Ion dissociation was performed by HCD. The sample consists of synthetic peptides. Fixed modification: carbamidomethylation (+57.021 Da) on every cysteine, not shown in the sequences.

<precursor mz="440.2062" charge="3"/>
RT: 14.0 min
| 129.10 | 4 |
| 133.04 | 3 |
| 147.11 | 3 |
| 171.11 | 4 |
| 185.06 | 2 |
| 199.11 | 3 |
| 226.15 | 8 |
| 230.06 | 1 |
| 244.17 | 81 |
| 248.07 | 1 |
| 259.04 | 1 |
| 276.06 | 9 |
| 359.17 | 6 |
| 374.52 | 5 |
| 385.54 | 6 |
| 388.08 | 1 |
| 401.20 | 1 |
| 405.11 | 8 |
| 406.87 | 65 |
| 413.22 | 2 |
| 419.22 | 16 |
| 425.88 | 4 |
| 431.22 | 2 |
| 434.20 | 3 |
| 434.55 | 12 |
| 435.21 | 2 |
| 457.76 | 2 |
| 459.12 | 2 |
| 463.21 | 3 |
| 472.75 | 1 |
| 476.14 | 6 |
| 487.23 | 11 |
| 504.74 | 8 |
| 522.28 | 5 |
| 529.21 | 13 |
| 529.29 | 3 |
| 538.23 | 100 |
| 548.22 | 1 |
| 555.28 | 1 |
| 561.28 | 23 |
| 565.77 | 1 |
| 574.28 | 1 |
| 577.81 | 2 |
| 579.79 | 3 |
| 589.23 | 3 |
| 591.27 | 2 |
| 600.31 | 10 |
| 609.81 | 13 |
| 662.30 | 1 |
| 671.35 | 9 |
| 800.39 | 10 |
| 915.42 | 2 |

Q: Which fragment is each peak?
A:
mz,ion
147.11,y1
244.17,y2
457.76,y8++
522.28,y9++
579.79,y10++
276.06,b2
405.11,b3
476.14,b4
589.23,b5
538.23,b9++
129.10,y1-H2O
226.15,y2-H2O
133.04,a1
248.07,a2
434.20,precursor-H2O+++
359.17,internal SRD
487.23,internal QSRD

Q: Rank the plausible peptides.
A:
- CDEALQSRDPK - 0.98

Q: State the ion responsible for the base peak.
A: m/z 538.23 = b9++; the first 9 residues (CDEALQSRD), charge 2+.

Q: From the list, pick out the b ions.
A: b2, b3, b4, b5 and b9.

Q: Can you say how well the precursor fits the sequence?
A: m/z (calc) = 440.2067; error = -1.2 ppm.